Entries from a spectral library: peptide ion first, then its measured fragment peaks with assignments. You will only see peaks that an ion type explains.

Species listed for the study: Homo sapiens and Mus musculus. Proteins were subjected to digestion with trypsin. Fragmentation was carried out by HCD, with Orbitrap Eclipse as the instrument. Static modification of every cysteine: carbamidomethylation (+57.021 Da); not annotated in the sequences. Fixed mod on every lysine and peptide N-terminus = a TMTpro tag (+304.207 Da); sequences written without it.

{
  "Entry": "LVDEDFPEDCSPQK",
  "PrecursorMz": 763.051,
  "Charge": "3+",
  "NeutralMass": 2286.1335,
  "peaks": [[120.081, 23, "immonium F"], [199.108, 12, "int. PE-CO"], [217.082, 4, "int. DE-CO"], [226.119, 7, "int. PQ"], [227.103, 19, "int. PE"], [245.077, 5, "int. DE"], [305.214, 27, "tag ion"], [330.206, 5, "y3-NH3^2"], [338.719, 16, "y3^2"], [342.130, 32, "int. PED"], [390.304, 14, "a1"], [418.299, 39, "b1"], [451.320, 56, "y1"], [502.160, 5, "int. PEDC"], [517.367, 27, "b2"], [561.369, 4, "y2-H2O"], [562.352, 13, "y2-NH3"], [579.379, 18, "y2"], [632.394, 33, "b3"], [676.431, 55, "y3"], [761.436, 10, "b4"], [876.462, 100, "b5"], [995.536, 17, "a6"], [1023.530, 26, "b6"], [1364.646, 5, "b9"]]
}
Confidence: very strong

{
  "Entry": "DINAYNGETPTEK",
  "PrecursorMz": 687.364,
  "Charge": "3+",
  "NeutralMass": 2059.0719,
  "peaks": [[136.076, 61, "immonium Y"], [171.113, 15, "int. TP-CO"], [172.072, 8, "int. NG"], [181.097, 6, "int. TP-H2O"], [187.071, 6, "int. GE"], [199.108, 9, "int. TP"], [213.087, 8, "int. ET-H2O"], [228.134, 3, "int. IN"], [231.098, 4, "int. ET"], [278.114, 6, "int. YN"], [288.119, 3, "int. GET"], [301.115, 5, "int. NGE"], [305.215, 14, "tag ion"], [335.135, 5, "int. YNG"], [389.735, 14, "y4^2"], [420.242, 58, "b1"], [451.320, 53, "y1"], [505.331, 6, "a2"], [533.326, 32, "b2"], [562.352, 8, "y2-H2O"], [580.363, 39, "y2"], [619.374, 9, "a3"], [647.369, 92, "b3"], [663.400, 5, "y3-H2O"], [681.410, 43, "y3"], [690.411, 23, "a4"], [700.396, 3, "b4-H2O"], [718.405, 100, "b4"], [760.452, 4, "y4-H2O"], [778.463, 58, "y4"], [853.474, 13, "a5"], [864.442, 3, "b5-NH3"], [879.511, 6, "y5"], [881.468, 24, "b5"], [995.511, 8, "b6"], [1052.532, 5, "b7"], [1181.573, 5, "b8"]]
}
Confidence: very strong

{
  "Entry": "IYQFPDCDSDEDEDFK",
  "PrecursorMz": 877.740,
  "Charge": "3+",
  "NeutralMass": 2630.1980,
  "peaks": [[120.081, 22, "immonium F"], [136.075, 18, "immonium Y"], [185.092, 6, "int. PD-CO"], [203.066, 7, "int. DS"], [213.087, 25, "int. PD"], [217.082, 7, "int. DE-CO"], [227.066, 7, "int. DE-H2O"], [245.077, 12, "int. DE"], [276.065, 14, "int. DC"], [305.214, 43, "tag ion"], [373.118, 18, "int. PDC"], [390.303, 37, "a1"], [418.298, 83, "b1"], [451.320, 85, "y1"], [478.123, 7, "int. DCDS"], [488.144, 18, "int. PDCD"], [553.366, 6, "a2"], [581.362, 53, "b2"], [598.388, 61, "y2"], [681.425, 20, "a3"], [690.203, 8, "int. PDCDSD"], [709.420, 100, "b3"], [713.415, 20, "y3"], [828.492, 25, "a4"], [842.457, 15, "y4"], [856.488, 34, "b4"], [957.485, 14, "y5"]]
}
Confidence: very strong